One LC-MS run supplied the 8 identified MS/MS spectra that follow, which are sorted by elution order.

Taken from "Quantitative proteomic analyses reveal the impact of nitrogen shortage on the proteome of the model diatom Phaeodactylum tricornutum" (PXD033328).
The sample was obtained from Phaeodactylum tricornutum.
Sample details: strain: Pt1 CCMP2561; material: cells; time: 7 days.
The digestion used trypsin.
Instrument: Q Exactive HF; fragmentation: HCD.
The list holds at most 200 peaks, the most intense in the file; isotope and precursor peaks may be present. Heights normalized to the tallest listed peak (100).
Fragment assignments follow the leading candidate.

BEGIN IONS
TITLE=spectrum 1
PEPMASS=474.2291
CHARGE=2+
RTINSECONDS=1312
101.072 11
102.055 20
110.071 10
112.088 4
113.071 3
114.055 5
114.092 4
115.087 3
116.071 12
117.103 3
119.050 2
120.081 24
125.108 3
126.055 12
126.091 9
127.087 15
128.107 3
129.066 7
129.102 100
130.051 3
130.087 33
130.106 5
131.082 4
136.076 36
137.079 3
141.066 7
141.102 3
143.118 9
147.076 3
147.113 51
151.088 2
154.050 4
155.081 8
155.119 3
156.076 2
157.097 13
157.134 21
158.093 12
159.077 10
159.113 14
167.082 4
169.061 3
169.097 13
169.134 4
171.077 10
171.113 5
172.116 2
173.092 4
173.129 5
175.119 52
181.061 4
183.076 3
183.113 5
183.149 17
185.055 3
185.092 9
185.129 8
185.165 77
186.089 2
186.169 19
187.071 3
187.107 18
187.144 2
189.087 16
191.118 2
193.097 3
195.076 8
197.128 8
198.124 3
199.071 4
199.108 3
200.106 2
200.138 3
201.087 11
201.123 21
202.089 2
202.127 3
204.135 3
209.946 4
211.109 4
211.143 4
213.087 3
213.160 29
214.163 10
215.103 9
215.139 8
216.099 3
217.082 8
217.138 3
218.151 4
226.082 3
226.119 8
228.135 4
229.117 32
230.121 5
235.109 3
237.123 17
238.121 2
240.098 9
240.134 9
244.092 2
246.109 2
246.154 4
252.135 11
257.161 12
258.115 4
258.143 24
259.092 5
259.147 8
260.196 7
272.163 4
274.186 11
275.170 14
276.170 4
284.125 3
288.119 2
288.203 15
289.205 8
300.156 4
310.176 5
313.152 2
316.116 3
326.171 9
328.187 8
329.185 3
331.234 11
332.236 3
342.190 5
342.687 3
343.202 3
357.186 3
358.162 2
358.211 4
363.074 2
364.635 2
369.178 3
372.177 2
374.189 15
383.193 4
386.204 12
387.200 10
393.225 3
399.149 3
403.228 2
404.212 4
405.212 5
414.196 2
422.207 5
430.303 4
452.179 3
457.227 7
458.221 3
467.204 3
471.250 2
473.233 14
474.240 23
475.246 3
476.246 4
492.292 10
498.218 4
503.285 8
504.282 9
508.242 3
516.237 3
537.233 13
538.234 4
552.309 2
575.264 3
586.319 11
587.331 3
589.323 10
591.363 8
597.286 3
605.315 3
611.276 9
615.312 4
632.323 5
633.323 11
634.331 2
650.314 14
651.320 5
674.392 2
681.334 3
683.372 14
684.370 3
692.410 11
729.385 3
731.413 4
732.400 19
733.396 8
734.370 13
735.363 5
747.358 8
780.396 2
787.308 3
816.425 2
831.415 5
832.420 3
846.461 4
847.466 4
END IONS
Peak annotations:
147.113,y1
275.170,y2
422.207,y3
537.233,y4
650.314,y5
374.189,y6++
114.055,b1
201.087,b2
129.102,y1-H2O
130.087,y1-NH3
257.161,y2-H2O
258.143,y2-NH3
358.211,y3-CH4SO
473.233,y4-CH4SO
586.319,y5-CH4SO
683.372,y6-CH4SO
342.190,y6-CH4SO++
183.076,b2-H2O
508.242,b5-H2O
173.092,a2
101.072,imm(Q)
130.106,y1-H2O isotope
202.089,b2 isotope
259.147,y2-NH3 isotope
538.234,y4 isotope
651.320,y5 isotope
684.370,y6-CH4SO isotope
Peptide candidates: {"[Acetyl]-ASPLDM[Oxidation]QK": 0.99}
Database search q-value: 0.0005
Protein: Ketoreductase domain-containing protein (PHATR_46707, B5Y3J1)
Order not shown by the fragments: none

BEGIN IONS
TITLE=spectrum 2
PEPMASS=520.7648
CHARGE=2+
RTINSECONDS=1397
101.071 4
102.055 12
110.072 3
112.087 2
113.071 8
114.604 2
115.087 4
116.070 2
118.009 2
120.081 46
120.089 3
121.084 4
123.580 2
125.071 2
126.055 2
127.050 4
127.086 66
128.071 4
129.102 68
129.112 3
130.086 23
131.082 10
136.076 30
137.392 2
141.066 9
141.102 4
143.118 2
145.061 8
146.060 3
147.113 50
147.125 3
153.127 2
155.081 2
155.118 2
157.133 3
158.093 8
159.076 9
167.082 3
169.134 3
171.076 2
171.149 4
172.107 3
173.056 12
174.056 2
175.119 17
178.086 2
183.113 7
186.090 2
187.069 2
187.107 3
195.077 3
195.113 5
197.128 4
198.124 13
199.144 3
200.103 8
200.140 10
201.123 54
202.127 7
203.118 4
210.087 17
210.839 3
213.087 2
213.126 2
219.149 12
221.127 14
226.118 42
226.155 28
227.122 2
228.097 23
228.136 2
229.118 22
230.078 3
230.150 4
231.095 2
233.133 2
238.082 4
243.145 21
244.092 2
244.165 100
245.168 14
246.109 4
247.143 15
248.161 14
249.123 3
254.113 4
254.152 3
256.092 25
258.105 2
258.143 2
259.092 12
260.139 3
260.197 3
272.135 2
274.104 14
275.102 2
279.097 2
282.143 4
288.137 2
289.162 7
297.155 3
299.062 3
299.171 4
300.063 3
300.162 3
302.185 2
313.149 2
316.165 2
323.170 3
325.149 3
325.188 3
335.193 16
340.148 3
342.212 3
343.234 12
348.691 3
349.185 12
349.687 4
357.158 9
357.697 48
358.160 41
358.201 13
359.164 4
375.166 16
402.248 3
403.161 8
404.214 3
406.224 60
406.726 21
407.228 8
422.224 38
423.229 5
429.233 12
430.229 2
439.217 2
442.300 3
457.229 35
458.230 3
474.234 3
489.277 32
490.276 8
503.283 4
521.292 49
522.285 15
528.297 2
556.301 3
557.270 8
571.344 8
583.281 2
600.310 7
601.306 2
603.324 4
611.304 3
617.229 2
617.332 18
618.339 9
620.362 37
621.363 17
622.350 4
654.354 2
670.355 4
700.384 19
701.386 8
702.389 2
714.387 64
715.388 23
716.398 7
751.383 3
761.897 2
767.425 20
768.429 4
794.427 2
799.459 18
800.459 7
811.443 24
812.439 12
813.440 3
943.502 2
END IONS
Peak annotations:
147.113,y1
248.161,y2
335.193,y3
422.224,y4
620.362,y6
767.425,y7
173.056,b2
274.104,b3
129.102,y1-H2O
130.086,y1-NH3
230.150,y2-H2O
404.214,y4-H2O
503.283,y5-H2O
256.092,b3-H2O
403.161,b4-H2O
145.061,a2
246.109,a3
120.081,imm(F)
121.084,imm(F) isotope
423.229,y4 isotope
621.363,y6 isotope
768.429,y7 isotope
Peptide candidates: {"DGTFVVSSTK": 0.99}
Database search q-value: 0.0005
Protein: Nodulation protein E (KASII, A0A1P8BJW1)
Order not shown by the fragments: D1-G2
Likely co-fragmented peptide: DLPPQSIGGR, charge 2, m/z 520.28; its peaks: y1 175.119, b2 229.118, y3 289.162, y4 402.248, y5 489.277, y6 617.332, y7 714.387, y8 811.443

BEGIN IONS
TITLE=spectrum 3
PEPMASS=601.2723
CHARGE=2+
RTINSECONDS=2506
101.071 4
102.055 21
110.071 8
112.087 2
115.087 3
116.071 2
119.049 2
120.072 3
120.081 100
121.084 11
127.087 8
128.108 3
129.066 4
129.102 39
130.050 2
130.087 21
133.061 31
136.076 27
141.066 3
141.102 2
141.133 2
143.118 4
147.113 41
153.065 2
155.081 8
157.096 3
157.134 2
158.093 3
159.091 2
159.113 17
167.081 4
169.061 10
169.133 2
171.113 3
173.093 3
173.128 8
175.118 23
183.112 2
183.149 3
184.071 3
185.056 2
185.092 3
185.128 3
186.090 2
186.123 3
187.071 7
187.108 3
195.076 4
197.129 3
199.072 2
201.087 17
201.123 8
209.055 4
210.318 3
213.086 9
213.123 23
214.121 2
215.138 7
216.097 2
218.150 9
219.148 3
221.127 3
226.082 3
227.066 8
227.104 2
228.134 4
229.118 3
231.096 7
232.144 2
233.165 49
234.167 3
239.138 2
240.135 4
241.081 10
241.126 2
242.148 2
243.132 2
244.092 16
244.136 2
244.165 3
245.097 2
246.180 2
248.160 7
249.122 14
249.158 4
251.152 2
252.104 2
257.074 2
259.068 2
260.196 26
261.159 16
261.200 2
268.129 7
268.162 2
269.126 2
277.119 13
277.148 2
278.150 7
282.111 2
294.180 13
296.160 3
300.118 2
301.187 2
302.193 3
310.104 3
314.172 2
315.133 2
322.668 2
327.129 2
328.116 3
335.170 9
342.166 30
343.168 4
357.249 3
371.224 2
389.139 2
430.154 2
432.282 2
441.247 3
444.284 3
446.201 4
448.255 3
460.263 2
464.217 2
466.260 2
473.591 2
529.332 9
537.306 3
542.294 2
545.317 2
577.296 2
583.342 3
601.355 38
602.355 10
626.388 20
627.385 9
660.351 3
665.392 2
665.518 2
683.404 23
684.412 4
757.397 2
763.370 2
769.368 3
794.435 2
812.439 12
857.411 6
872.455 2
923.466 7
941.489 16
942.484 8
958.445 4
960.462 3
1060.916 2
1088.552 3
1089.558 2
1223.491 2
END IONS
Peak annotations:
147.113,y1
294.180,y2
441.247,y3
542.294,y4
857.411,y7
958.445,y8
244.092,b2
129.102,y1-H2O
130.087,y1-NH3
226.082,b2-H2O
227.066,b2-NH3
327.129,b3-H2O
328.116,b3-NH3
216.097,a2
101.071,imm(Q)
102.055,imm(E)
120.081,imm(F)
121.084,imm(F) isotope
245.097,b2 isotope
Peptide candidates: {"DQTGEETFFK": 0.98}
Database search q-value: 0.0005
Protein: Small ubiquitin-like modifier (SUMO, B7G0R2)
Order not shown by the fragments: D1-Q2, G4-E6
Likely co-fragmented peptide: IFEEGPPTIAK, charge 2, m/z 601.33; its peaks: y2 218.150, b2 261.159, y4 432.282, y5 529.332, y6 626.388, y7 683.404, y9 941.489, y10 1088.552

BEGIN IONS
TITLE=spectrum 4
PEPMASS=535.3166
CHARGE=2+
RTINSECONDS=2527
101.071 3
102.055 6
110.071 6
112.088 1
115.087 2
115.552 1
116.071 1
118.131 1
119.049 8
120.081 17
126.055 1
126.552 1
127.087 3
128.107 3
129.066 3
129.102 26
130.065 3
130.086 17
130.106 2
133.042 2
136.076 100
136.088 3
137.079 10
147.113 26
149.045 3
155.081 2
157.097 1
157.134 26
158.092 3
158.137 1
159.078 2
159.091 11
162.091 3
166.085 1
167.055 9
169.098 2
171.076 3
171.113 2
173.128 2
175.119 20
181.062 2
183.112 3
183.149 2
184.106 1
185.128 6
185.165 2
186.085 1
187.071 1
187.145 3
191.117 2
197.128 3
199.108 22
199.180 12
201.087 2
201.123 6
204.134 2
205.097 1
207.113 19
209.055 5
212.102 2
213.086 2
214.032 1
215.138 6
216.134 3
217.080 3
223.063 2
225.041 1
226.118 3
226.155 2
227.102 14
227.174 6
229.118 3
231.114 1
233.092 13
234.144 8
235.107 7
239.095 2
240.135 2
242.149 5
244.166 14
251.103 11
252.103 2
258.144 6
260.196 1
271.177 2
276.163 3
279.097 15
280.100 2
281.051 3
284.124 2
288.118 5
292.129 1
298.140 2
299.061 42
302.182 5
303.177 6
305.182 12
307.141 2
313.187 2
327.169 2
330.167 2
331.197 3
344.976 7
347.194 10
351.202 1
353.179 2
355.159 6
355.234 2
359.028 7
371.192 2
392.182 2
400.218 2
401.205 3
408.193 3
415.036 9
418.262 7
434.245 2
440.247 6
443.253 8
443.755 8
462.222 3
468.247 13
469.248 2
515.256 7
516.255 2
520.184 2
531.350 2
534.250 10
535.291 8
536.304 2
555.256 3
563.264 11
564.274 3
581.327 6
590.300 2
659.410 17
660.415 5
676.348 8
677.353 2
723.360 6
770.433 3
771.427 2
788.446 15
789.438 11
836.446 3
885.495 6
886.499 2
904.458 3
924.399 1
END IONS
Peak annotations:
147.113,y1
234.144,y2
305.182,y3
418.262,y4
531.350,y5
659.410,y7
788.446,y8
885.495,y9
443.253,y9++
185.128,b2
468.247,b5
129.102,y1-H2O
130.086,y1-NH3
216.134,y2-H2O
770.433,y8-H2O
771.427,y8-NH3
434.245,y9-H2O++
157.134,a2
440.247,a5
242.149,internal GAL
284.124,internal PEG
355.159,internal PEGA
355.234,internal GALI
371.192,internal EGAL
581.327,internal PEGALI
102.055,imm(E)
130.106,y1-H2O isotope
158.137,a2 isotope
443.755,y9++ isotope
469.248,b5 isotope
660.415,y7 isotope
886.499,y9 isotope
Peptide candidates: {"ALPEGALIASK": 0.99}
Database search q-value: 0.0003
Protein: Acetyl-coa carboxylase (ACC1, B7G7S4)
Order not shown by the fragments: A1-L2
Likely co-fragmented peptide: YDLLTDAEK, charge 2, m/z 534.27; its peaks: b2 279.097, y3 347.194, b3 392.182, y5 563.264, y6 676.348, y8 904.458

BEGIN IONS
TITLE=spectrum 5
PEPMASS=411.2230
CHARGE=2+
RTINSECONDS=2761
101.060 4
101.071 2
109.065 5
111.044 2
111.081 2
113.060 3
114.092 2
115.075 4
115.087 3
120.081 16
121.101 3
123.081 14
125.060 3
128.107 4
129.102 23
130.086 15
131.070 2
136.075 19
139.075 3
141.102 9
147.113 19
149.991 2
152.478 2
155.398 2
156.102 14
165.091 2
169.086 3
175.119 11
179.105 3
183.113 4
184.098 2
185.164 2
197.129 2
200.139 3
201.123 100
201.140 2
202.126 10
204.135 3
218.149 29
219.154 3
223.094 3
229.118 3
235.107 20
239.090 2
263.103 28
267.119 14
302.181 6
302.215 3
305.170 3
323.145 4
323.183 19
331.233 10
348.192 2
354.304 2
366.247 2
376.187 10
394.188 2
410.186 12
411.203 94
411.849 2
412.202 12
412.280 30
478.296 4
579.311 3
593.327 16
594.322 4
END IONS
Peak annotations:
147.113,y1
218.149,y2
331.233,y3
478.296,y4
593.327,y5
229.118,b2
129.102,y1-H2O
130.086,y1-NH3
200.139,y2-H2O
201.123,a2
235.107,internal DF-CO
263.103,internal DF
376.187,internal IDF
120.081,imm(F)
202.126,a2 isotope
219.154,y2 isotope
Peptide candidates: {"DIDFIAK": 0.98}
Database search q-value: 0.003
Protein: glutamate synthase (ferredoxin) (GltX, B7GAZ5)
Order not shown by the fragments: D1-I2

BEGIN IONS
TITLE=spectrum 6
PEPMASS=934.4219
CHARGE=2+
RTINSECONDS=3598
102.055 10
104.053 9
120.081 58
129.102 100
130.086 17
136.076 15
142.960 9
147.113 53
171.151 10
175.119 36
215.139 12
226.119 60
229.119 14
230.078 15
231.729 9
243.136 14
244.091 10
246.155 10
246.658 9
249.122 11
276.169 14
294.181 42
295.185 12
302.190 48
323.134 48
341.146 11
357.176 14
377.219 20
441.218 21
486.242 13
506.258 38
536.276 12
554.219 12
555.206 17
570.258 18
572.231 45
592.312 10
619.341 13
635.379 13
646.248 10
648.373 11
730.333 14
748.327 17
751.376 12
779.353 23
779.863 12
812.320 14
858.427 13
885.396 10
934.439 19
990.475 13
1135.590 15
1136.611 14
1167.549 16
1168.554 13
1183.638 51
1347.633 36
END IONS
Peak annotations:
147.113,y1
294.181,y2
441.218,y3
570.258,y4
572.231,b5
129.102,y1-H2O
130.086,y1-NH3
276.169,y2-H2O
377.219,y3-CH4SO
506.258,y4-CH4SO
619.341,y5-CH4SO
1347.633,y11-CH4SO
554.219,b5-H2O
555.206,b5-NH3
357.176,internal LDQ
102.055,imm(E)
104.053,imm(M)
120.081,imm(F)
295.185,y2 isotope
Peptide candidates: {"[Acetyl]-GDNKDELDQQIEM[Oxidation]FK": 0.90}
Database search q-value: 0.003
Protein: eRF1/Pelota-like N-terminal domain-containing protein (PTTT1_LOCUS47943, A0A8J9X6M5)
Order not shown by the fragments: G1-D5, E6-I11

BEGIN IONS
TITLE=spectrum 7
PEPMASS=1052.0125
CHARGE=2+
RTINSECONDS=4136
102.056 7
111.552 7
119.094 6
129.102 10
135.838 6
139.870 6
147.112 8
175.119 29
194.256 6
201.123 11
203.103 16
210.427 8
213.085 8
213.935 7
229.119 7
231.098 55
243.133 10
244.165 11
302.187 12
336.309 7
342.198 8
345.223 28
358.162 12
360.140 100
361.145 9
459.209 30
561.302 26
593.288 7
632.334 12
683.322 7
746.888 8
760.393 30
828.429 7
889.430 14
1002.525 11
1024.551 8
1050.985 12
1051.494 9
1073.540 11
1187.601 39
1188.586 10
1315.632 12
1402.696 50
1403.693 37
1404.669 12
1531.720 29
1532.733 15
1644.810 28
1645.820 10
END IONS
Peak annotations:
175.119,y1
345.223,y3
561.302,y5
632.334,y6
760.393,y7
889.430,y8
1002.525,y9
1073.540,y10
1187.601,y11
1402.696,y13
1531.720,y14
1644.810,y15
231.098,b2
360.140,b3
459.209,b4
213.085,b2-H2O
683.322,b6-H2O
203.103,a2
201.123,internal EV-CO
229.119,internal EV
243.133,internal LE
358.162,internal EEV
102.056,imm(E)
361.145,b3 isotope
1403.693,y13 isotope
1532.733,y14 isotope
1645.820,y15 isotope
Peptide candidates: {"TEEVLESQNALEQASEGLR": 0.99}
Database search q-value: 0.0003
Protein: Uncharacterized protein (PTTT1_LOCUS34342, A0A8J9TRV5)
Order not shown by the fragments: T1-E2, S7-Q8, S15-E16, G17-L18

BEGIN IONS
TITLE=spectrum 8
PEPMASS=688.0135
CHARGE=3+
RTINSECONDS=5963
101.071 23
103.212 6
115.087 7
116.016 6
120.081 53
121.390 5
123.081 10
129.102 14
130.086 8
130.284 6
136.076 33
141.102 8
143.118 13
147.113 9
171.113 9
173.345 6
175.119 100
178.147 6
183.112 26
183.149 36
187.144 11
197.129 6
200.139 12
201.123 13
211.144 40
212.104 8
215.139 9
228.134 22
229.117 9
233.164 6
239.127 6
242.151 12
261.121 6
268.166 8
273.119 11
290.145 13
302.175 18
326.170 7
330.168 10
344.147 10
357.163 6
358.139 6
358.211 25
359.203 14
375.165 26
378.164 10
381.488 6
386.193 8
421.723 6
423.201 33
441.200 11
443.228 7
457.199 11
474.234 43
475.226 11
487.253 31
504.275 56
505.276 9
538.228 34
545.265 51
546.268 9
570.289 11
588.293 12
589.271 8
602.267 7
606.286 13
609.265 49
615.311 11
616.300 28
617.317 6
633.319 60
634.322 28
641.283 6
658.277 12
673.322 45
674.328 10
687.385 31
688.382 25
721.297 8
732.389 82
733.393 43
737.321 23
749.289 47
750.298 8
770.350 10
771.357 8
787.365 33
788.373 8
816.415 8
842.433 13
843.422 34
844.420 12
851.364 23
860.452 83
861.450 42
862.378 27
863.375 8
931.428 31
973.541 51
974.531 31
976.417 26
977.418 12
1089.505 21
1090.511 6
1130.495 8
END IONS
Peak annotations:
175.119,y1
290.145,y2
504.275,y4
633.319,y5
732.389,y6
860.452,y7
973.541,y8
212.104,b2
375.165,b3
474.234,b4
589.271,b5
749.289,b6
862.378,b7
976.417,b8
1089.505,b9
273.119,y2-NH3
487.253,y4-NH3
615.311,y5-H2O
616.300,y5-NH3
842.433,y7-H2O
843.422,y7-NH3
421.723,y7-H2O++
358.139,b3-NH3
457.199,b4-NH3
721.297,a6
187.144,internal TL-CO
197.129,internal TL-H2O
200.139,internal LN-CO
201.123,internal VE-CO
215.139,internal TL
228.134,internal LN
229.117,internal VE
242.151,internal LQ
261.121,internal PY
330.168,internal VET
378.164,internal YVD
101.071,imm(Q)
136.076,imm(Y)
505.276,y4 isotope
634.322,y5 isotope
733.393,y6 isotope
750.298,b6 isotope
844.420,y7-NH3 isotope
861.450,y7 isotope
863.375,b7 isotope
977.418,b8 isotope
1090.511,b9 isotope
Peptide candidates: {"NPYVDC[Carbamidomethyl]LNILQVETLDR": 0.99}
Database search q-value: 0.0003
Protein: phosphoenolpyruvate carboxylase (ptpepc2, F1SXA2)
Order not shown by the fragments: N1-P2, T14-L15